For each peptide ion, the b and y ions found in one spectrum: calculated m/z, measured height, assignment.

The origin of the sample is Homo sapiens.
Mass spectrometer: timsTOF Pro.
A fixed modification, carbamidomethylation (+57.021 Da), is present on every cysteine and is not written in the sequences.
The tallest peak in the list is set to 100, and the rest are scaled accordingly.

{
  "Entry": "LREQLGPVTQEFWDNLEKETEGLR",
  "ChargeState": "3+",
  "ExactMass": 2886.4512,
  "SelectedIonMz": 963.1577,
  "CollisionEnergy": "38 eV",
  "peakList": [[345.224,89,"y3"],[474.267,25,"y4"],[497.788,50,"b9²⁺"],[561.817,63,"b10²⁺"],[575.315,41,"y5"],[594.815,100,"y10²⁺"],[626.338,52,"b11²⁺"],[640.378,22,"b5"],[697.399,47,"b6"],[745.368,45,"y12²⁺"],[792.912,37,"b13²⁺"],[818.902,36,"y13²⁺"],[832.452,29,"y7"],[893.520,48,"b8"],[961.495,34,"y8"],[994.568,54,"b9"],[1028.510,17,"b17²⁺"],[1092.558,42,"b18²⁺"],[1096.037,32,"y18²⁺"],[1122.627,19,"b10"],[1181.090,23,"y20²⁺"],[1207.603,75,"b20²⁺"],[1251.669,32,"b11"],[1398.738,35,"b12"]]
}

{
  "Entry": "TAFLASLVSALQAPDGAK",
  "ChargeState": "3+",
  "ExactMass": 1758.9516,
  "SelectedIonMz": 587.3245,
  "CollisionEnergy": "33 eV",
  "peakList": [[275.171,46,"y3"],[320.160,6,"b3"],[390.198,73,"y4"],[433.245,96,"b4"],[487.251,48,"y5"],[504.282,68,"b5"],[558.288,63,"y6"],[591.314,32,"b6"],[686.347,98,"y7"],[704.398,53,"b7"],[799.431,54,"y8"],[870.468,100,"y9"],[890.498,94,"b9"],[957.500,15,"y10"]]
}

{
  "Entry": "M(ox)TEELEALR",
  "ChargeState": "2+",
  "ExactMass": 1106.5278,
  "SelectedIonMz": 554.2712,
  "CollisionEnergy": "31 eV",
  "peakList": [[359.240,73,"y3"],[488.283,68,"y4"],[507.176,79,"b4"],[601.367,100,"y5"],[730.409,9,"y6"],[859.452,38,"y7"],[933.423,26,"b8"],[960.500,62,"y8"]]
}

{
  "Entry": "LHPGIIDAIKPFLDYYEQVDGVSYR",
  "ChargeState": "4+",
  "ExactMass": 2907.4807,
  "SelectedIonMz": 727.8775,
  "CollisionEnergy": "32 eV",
  "peakList": [[316.200,100,"b6²⁺"],[518.309,67,"b5"],[524.283,68,"y4"],[581.304,79,"y5"],[696.331,96,"y6"],[708.424,84,"b13²⁺"],[765.938,98,"b14²⁺"],[795.400,40,"y7"],[847.469,79,"b15²⁺"],[923.458,52,"y8"],[930.541,88,"b9"],[993.522,66,"b17²⁺"],[1058.636,82,"b10"]]
}

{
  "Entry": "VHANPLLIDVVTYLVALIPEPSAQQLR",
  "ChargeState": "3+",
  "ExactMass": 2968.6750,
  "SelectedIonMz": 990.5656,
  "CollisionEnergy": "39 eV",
  "peakList": [[400.225,89,"y7²⁺"],[536.811,88,"b10²⁺"],[544.320,65,"y4"],[702.389,100,"y6"],[718.401,76,"b13²⁺"],[774.943,90,"b14²⁺"],[799.442,63,"y7"],[824.477,64,"b15²⁺"],[858.520,82,"b8"],[859.996,94,"b16²⁺"],[916.538,72,"b17²⁺"],[928.485,86,"y8"],[973.080,42,"b18²⁺"],[1025.537,56,"y9"],[1171.683,61,"b11"],[1272.731,48,"b12"]]
}

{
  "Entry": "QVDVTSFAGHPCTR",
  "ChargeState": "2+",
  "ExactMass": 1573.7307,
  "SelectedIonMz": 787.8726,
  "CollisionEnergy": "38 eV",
  "peakList": [[343.161,100,"b3"],[533.250,35,"y4"],[727.330,59,"y6"],[1042.495,25,"b10"],[1133.516,40,"y10"],[1347.611,43,"y12"]]
}

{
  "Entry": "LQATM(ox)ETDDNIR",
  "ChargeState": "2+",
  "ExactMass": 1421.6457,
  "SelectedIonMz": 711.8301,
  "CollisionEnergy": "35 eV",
  "peakList": [[313.187,75,"b3"],[561.270,25,"b5"],[632.300,30,"y5"],[690.313,30,"b6"],[733.348,38,"y6"],[862.390,65,"y7"],[1009.425,10,"y8"],[1110.473,54,"y9"],[1181.510,100,"y10"]]
}

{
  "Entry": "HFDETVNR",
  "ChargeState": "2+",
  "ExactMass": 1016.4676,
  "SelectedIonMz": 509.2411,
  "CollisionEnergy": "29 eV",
  "peakList": [[285.135,18,"b2"],[289.162,14,"y2"],[388.230,17,"y3"],[400.162,17,"b3"],[489.278,45,"y4"],[529.204,14,"b4"],[618.321,20,"y5"],[630.252,12,"b5"],[729.320,10,"b6"],[733.348,100,"y6"],[843.363,9,"b7"],[880.416,93,"y7"]]
}

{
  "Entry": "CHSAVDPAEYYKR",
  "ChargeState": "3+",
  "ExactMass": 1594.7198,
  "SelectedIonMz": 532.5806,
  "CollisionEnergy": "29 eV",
  "peakList": [[298.097,33,"b2"],[384.161,65,"b7²⁺"],[385.129,79,"b3"],[456.166,63,"b4"],[463.740,33,"y7²⁺"],[466.277,34,"y3"],[484.201,41,"b9²⁺"],[521.254,47,"y8²⁺"],[555.234,29,"b5"],[606.306,21,"y10²⁺"],[629.341,66,"y4"],[649.822,54,"y11²⁺"],[670.261,100,"b6"],[758.383,63,"y5"],[767.314,15,"b7"],[829.420,17,"y6"],[838.351,24,"b8"],[926.473,54,"y7"],[967.394,26,"b9"],[1041.500,23,"y8"]]
}

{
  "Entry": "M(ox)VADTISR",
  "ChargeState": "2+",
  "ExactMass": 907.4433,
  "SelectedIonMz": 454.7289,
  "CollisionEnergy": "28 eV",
  "peakList": [[262.151,95,"y2"],[433.175,33,"b4"],[476.283,37,"y4"],[591.310,33,"y5"],[662.347,100,"y6"],[761.415,46,"y7"]]
}

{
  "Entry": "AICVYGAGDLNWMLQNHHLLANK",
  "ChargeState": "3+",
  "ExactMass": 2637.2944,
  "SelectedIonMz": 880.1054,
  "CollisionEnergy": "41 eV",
  "peakList": [[345.159,39,"b3"],[444.228,36,"b4"],[445.277,38,"y4"],[558.361,23,"y5"],[607.291,23,"b5"],[695.420,40,"y6"],[735.349,19,"b7"],[752.896,39,"y12²⁺"],[923.973,40,"y15²⁺"],[946.522,9,"y8"],[952.483,34,"y16²⁺"],[988.002,24,"y17²⁺"],[1016.513,100,"y18²⁺"],[1074.580,16,"y9"],[1098.044,39,"y19²⁺"],[1187.664,14,"y10"],[1318.705,18,"y11"]]
}